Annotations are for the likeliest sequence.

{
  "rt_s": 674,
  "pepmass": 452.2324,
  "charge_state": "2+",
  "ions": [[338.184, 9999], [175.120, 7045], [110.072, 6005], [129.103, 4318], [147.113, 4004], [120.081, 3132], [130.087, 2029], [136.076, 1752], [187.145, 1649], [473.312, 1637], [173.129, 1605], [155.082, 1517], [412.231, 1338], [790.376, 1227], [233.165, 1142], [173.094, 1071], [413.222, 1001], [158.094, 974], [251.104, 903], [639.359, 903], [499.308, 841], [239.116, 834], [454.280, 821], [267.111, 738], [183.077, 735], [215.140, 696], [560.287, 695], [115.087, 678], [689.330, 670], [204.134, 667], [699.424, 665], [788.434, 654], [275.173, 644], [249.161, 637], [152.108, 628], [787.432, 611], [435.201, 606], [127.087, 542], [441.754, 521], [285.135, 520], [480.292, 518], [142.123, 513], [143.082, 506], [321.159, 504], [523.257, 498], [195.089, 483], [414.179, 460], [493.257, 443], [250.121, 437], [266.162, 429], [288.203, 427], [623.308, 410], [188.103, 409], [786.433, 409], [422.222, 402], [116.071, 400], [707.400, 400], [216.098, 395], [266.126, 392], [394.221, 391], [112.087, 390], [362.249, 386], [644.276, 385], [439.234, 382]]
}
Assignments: y1 +K 147.113 | y3 +HE 413.222 | y4 +F 560.287 | y5 +E 689.330 | y6 +T 790.376 | b2 +LT 215.140 | y1-H2O 129.103 | y1-NH3 130.087 | a2 187.145 | int EFH 414.179 | H immonium 110.072 | F immonium 120.081
Match: LTEFHEK
Chance of being right: 0.95
Molecular formula: C41H62N10O13; Theoretical neutral mass: 902.4498 Da; Mass error: +0.5 ppm; Bonds covered: 5 of 6; Stretches of unproven order: H5-E6

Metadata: The peptides result from digestion with trypsin. The technique used to fragment the peptides was HCD.